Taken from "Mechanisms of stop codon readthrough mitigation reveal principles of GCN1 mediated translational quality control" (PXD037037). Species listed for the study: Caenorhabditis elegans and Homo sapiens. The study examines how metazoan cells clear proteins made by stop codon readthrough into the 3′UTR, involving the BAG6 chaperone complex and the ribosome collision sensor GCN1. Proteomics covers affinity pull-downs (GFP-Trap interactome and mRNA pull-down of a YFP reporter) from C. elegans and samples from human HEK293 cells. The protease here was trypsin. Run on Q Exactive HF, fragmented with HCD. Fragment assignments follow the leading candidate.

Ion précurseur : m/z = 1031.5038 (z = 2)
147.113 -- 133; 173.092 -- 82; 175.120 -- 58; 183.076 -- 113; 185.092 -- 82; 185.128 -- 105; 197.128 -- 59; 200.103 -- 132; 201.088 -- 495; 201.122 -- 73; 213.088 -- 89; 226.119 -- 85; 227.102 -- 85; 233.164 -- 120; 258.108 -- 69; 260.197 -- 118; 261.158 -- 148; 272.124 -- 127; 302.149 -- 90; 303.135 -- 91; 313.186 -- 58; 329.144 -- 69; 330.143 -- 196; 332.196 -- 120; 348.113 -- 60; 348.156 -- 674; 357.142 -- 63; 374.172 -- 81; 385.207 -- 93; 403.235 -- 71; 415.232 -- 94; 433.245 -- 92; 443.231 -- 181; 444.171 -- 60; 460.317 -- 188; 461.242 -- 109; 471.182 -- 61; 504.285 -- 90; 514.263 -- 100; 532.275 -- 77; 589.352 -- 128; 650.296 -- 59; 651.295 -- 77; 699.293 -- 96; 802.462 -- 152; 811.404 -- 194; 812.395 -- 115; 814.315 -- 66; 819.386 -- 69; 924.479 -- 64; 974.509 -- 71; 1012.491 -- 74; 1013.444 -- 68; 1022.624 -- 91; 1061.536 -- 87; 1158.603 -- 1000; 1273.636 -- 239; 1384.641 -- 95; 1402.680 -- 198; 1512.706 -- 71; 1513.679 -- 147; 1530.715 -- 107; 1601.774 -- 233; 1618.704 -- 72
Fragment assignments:
| m/z | ion |
|---|---|
| 147.113 | y1 |
| 173.092 | a2 |
| 183.076 | b2-H2O |
| 185.092 | int PS |
| 185.128 | int LA |
| 200.103 | int AQ |
| 201.088 | b2 |
| 201.122 | int SL |
| 213.088 | int DP |
| 233.164 | int FL-CO |
| 258.108 | int QE |
| 260.197 | y2 |
| 261.158 | int FL |
| 313.186 | int LAQ |
| 329.144 | int AQE |
| 330.143 | b3-H2O |
| 332.196 | int AFL |
| 348.156 | b3 |
| 357.142 | int DPSG |
| 403.235 | int AFLA |
| 433.245 | a4 |
| 443.231 | b4-H2O |
| 444.171 | int AQED |
| 460.317 | y4 |
| 461.242 | b4 |
| 471.182 | int PSGDN |
| 504.285 | a5 |
| 514.263 | b5-H2O |
| 532.275 | b5 |
| 589.352 | y5 |
| 802.462 | y7 |
| 974.509 | y9 |
| 1061.536 | y10 |
| 1158.603 | y11 |
| 1273.636 | y12 |
| 1384.641 | y13-H2O |
| 1402.680 | y13 |
| 1512.706 | y14-H2O |
| 1513.679 | y14-NH3 |
| 1530.715 | y14 |
| 1601.774 | y15 |
Peptide call: EAFLAQEDPSGDNVESLIK, high, 99%
Modifications: none; Elemental formula: C89H140N22O34; Matched intensity: 77%; Backbone bonds with an ion: 14 of 18; Species: Caenorhabditis elegans; Order not fixed by the main ion series: E1-A2, G11-D12, N13-V14, S16-L17